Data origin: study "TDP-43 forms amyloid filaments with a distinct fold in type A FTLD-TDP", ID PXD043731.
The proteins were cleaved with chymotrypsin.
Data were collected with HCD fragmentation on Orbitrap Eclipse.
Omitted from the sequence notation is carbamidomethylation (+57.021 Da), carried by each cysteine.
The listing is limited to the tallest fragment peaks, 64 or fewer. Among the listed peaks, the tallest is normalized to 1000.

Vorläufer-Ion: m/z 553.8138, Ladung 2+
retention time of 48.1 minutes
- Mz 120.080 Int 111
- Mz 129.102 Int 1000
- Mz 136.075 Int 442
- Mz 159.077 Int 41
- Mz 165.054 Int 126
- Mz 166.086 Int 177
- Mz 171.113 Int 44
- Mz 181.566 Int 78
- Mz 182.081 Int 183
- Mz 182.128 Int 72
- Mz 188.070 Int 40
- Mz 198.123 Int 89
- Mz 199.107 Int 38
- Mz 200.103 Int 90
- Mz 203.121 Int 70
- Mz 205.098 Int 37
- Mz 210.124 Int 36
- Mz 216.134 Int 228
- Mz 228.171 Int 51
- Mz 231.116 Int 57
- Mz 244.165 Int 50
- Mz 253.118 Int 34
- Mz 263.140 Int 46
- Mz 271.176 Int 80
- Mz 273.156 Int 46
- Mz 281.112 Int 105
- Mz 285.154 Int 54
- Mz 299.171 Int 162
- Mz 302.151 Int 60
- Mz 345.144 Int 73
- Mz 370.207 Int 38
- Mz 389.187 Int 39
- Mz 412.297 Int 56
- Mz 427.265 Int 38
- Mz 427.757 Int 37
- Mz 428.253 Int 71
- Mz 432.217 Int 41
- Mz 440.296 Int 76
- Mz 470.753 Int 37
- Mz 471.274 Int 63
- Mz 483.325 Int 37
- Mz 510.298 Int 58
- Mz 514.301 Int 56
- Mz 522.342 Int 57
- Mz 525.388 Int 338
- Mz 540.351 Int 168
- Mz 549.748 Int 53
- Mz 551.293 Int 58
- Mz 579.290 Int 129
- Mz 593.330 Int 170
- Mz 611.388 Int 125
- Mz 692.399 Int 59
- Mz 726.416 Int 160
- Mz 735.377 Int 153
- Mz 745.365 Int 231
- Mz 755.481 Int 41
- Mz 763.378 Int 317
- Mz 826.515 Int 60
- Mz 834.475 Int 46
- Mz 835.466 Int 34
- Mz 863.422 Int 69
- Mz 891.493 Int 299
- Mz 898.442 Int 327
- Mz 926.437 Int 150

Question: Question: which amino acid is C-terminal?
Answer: F = phenylalanine.

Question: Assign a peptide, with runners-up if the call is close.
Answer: {"SKGAAVKLADF": "confident"}

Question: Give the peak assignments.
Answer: 166.086 [y1] | 281.112 [y2] | 593.330 [y5] | 692.399 [y6] | 834.475 [y8] | 891.493 [y9] | 510.298 [y10 2+] | 216.134 [b2] | 273.156 [b3] | 514.301 [b6] | 755.481 [b8] | 826.515 [b9] | 471.274 [b10 2+] | 198.123 [b2-H2O] | 199.107 [b2-NH3] | 200.103 [internal GAA] | 299.171 [internal GAAV] | 428.253 [internal KLAD] | 120.080 [immonium F]

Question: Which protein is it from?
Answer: Calcium/calmodulin-dependent protein kinase type II subunit delta (CAMK2D, Q13557), residues 148 to 158.

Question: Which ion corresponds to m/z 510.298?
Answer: The ion y10 2+ accounts for m/z 510.298: the last 10 residues (KGAAVKLADF), charge 2+.